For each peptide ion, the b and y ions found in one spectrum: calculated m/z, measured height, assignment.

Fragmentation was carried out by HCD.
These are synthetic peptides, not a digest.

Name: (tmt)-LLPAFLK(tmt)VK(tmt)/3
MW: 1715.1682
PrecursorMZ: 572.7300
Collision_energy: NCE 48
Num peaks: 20
343.254 100 b1
376.276 31 y1
416.805 3 y3^2
456.338 42 b2
473.347 4 y4^2
475.344 24 y2
546.881 5 y5^2
553.391 2 b3
582.399 4 y6^2
621.423 1 b7^2
624.428 9 b4
630.926 21 y7^2
687.468 3 y8^2
771.497 7 b5
832.602 5 y3
884.581 4 b6
945.686 3 y4
1092.755 1 y5
1163.792 2 y6
1260.844 3 y7

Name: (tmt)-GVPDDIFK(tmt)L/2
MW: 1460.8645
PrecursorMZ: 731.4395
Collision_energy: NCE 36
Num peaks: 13
287.192 54 b1
386.260 100 b2
489.360 29 y2
598.340 30 b4
636.428 29 y3
665.892 38 b8^2
713.367 68 b5
749.512 40 y4
826.451 19 b6
864.539 24 y5
973.519 8 b7
1076.619 91 y7
1175.687 9 y8

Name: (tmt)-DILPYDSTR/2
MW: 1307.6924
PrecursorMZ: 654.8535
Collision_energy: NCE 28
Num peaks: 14
175.119 19 y1
276.167 4 y2
345.197 26 b1
363.199 100 y3
458.281 20 b2
478.226 2 y4
571.365 52 b3
738.342 25 y6
831.481 6 b5
851.426 13 y7
946.508 63 b6
964.510 17 y8
1033.540 5 b7
1134.588 6 b8